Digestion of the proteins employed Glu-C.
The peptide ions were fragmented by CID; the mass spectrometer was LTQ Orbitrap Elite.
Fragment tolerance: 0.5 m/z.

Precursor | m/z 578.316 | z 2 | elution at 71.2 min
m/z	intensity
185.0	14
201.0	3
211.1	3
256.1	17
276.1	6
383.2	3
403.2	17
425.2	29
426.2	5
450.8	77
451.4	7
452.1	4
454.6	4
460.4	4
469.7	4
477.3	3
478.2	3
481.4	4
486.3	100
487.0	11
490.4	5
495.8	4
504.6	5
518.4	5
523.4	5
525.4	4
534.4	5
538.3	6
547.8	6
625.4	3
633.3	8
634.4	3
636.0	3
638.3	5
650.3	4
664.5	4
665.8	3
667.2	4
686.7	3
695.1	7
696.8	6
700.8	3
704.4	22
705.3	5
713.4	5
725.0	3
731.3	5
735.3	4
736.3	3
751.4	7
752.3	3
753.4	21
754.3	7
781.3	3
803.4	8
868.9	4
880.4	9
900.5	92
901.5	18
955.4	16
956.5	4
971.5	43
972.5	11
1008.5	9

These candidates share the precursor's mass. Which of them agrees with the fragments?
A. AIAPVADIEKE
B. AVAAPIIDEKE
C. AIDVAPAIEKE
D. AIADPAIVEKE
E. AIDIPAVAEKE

A (AIAPVADIEKE).

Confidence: firm
Assignments: 185.0 (b2), 256.1 (b3), 276.1 (y2), 450.8 (y8²⁺), 486.3 (y9²⁺), 518.4 (y4), 523.4 (b6), 633.3 (y5), 634.4 (y5 13C), 638.3 (b7), 704.4 (y6), 705.3 (y6 13C), 751.4 (b8), 752.3 (b8 13C), 803.4 (y7), 880.4 (b9), 900.5 (y8), 901.5 (y8 13C), 971.5 (y9), 972.5 (y9 13C), 1008.5 (b10)